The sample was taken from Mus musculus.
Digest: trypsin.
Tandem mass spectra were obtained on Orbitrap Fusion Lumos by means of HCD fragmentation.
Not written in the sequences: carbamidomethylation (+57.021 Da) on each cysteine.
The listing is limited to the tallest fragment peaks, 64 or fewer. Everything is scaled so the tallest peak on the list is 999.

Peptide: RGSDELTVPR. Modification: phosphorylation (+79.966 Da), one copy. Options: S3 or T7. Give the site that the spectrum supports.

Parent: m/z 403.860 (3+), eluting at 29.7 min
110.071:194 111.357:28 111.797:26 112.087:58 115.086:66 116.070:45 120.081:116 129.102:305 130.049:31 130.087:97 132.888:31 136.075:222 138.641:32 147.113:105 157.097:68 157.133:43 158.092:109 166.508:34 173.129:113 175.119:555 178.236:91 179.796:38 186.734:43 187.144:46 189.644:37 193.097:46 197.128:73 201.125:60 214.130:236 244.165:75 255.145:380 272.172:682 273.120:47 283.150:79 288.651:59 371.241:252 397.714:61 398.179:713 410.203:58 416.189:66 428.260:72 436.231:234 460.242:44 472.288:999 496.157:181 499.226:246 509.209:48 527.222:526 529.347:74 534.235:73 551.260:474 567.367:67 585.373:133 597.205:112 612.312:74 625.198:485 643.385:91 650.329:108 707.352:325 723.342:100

Agreement with y4 at 472.288, b4 at 496.157 and b5 at 625.198 is found for S3 but not for T7. The answer is S3, corresponding to RGS[Phospho]DELTVPR.

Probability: 99%
Assignments:
- 112.087: imm. R-NH3
- 158.092: y1-NH3
- 173.129: internal TV-CO
- 175.119: y1
- 197.128: internal VP
- 201.125: internal TV
- 214.130: b2
- 255.145: y2-NH3
- 272.172: y2
- 283.150: b3-H3PO4
- 371.241: y3
- 398.179: prec-NH3^3+
- 472.288: y4
- 496.157: b4
- 527.222: b5-H3PO4
- 567.367: y5-H2O
- 585.373: y5
- 597.205: a5
- 625.198: b5